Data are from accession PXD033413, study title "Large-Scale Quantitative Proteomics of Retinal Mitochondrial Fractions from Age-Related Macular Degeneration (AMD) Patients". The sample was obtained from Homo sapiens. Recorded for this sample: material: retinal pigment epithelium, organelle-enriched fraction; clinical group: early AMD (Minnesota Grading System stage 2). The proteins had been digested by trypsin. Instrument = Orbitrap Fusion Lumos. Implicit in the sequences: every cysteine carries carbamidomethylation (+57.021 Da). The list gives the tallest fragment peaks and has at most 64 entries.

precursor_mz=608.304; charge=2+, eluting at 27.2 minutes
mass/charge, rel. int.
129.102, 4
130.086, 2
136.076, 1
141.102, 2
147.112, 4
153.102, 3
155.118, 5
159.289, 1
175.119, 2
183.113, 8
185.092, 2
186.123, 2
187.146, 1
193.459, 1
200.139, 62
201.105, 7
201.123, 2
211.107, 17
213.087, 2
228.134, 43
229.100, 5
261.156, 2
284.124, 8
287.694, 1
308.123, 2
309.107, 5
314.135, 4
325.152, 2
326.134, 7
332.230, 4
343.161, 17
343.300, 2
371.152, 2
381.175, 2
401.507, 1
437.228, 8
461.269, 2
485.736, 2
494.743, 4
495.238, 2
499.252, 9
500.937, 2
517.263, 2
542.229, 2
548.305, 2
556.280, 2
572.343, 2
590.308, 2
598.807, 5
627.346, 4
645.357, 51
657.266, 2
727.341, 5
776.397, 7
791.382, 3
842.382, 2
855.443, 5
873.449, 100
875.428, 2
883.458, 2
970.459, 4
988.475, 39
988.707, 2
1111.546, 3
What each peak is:
- 147.112: y1
- 332.230: y3
- 461.269: y4
- 548.305: y5
- 645.357: y6
- 776.397: y7
- 873.449: y8
- 437.228: y8++
- 988.475: y9
- 494.743: y9++
- 228.134: b2
- 343.161: b3
- 129.102: y1-H2O
- 130.086: y1-NH3
- 627.346: y6-H2O
- 855.443: y8-H2O
- 970.459: y9-H2O
- 485.736: y9-H2O++
- 211.107: b2-NH3
- 325.152: b3-H2O
- 326.134: b3-NH3
- 200.139: a2
- 185.092: int(PS)
- 186.123: int(GK)
- 201.105: int(PM-CO)
- 213.087: int(DP)
- 229.100: int(PM)
- 314.135: int(PSE)
- 499.252: int(PSEGK)
- 542.229: int(PMPSE)
Peptide: NLDPMPSEGKK 0.99
Mods: none | Chemical formula: C51H86N14O18S | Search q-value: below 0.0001 | Protein: Glucose-6-phosphate exchanger SLC37A4 (SLC37A4, O43826) | Location: 198-208 | Taxon: Homo sapiens | Residues whose order the peaks leave open: N1-L2, G9-K10